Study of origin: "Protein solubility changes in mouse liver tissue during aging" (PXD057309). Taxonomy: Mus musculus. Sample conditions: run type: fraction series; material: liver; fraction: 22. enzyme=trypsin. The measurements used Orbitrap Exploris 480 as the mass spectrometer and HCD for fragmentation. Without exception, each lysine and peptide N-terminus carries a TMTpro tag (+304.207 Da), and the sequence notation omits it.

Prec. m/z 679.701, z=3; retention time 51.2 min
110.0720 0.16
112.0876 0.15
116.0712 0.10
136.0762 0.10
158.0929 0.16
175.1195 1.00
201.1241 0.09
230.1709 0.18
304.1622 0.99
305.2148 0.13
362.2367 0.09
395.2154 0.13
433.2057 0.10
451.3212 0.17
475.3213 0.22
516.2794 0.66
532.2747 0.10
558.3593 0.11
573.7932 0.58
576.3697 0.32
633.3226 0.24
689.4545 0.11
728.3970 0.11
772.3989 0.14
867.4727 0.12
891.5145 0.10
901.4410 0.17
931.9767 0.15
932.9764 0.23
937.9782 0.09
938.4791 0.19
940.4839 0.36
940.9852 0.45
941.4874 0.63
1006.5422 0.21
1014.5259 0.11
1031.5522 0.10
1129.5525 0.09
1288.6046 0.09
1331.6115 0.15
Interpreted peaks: y1 +R = 175.1195, y2 +E = 304.1622, y3 +E = 433.2057, y4 +V = 532.2747, y5 +T = 633.3226, y6 2+ +R = 395.2154, y8 +LE = 1031.5522, y8 2+ = 516.2794, y9 2+ +D = 573.7932, b1 +G = 362.2367, b2 +L = 475.3213, b3 +T = 576.3697, b4 +L = 689.4545, b6 +SD = 891.5145, b7 +D = 1006.5422, b13 2+ = 867.4727, y1-NH3 = 158.0929, y6-NH3 = 772.3989, y7-NH3 = 901.4410, y8-NH3 = 1014.5259, y9-NH3 = 1129.5525, y11-NH3 = 1331.6115, b3-H2O = 558.3593, internal LS = 201.1241, imm R-NH3 = 112.0876, tag ion = 305.2148
ID: GLTLSDDLERTVEER [confident]
Modified residues: only the fixed ones
Share of listed intensity explained: 68%
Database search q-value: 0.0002
Taxon: Mus musculus
Observed mass: 2036.081 Da